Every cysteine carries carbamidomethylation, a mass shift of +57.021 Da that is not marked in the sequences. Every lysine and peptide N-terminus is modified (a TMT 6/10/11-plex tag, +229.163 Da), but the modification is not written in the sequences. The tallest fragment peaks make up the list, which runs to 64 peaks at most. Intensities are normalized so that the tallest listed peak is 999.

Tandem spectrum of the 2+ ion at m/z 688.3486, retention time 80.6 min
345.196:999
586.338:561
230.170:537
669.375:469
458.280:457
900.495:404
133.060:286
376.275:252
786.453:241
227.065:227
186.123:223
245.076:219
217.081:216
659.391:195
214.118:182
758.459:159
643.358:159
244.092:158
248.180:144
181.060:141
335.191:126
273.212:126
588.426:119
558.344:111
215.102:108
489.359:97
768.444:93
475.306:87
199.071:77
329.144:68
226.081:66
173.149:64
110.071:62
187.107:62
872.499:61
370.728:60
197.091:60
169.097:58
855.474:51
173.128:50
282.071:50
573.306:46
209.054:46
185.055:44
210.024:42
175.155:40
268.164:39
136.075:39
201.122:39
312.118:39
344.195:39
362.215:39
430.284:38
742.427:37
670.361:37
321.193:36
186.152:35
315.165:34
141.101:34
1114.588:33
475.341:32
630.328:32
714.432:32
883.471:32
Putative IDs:
1. N(+0.98)LQTVNVDEN (high, 99%)
Elemental formula: C54[13C]4H95N14[15N]O23; Explained intensity: 65%; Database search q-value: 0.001; Order not fixed by the main ion series: T4-V5, V7-D8
Peak identities:
| m/z | ion |
|---|---|
| 133.06 | y1 |
| 345.20 | b1 |
| 458.28 | b2 |
| 586.34 | b3 |
| 786.45 | b5 |
| 900.50 | b6 |
| 1114.59 | b8 |
| 244.09 | y2-H2O |
| 245.08 | y2-NH3 |
| 669.38 | b4-H2O |
| 670.36 | b4-NH3 |
| 768.44 | b5-H2O |
| 883.47 | b6-NH3 |
| 430.28 | a2 |
| 558.34 | a3 |
| 758.46 | a5 |
| 872.50 | a6 |
| 173.13 | int(TV-CO) |
| 186.12 | int(VN-CO) |
| 187.11 | int(VD-CO) |
| 201.12 | int(TV) |
| 214.12 | int(VN) |
| 215.10 | int(VD) |
| 315.17 | int(TVN) |
| 329.14 | int(NVD) |
| 230.17 | intact tag |

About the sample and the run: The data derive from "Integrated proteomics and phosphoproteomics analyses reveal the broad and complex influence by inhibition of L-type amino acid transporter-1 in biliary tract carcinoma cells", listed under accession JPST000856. The specimen is from Homo sapiens. Conditions of this sample: strain: KKU-055; material: biliary tract cancer cells; extract: whole proteome. Protein cleavage by trypsin. Source instrument: Q Exactive.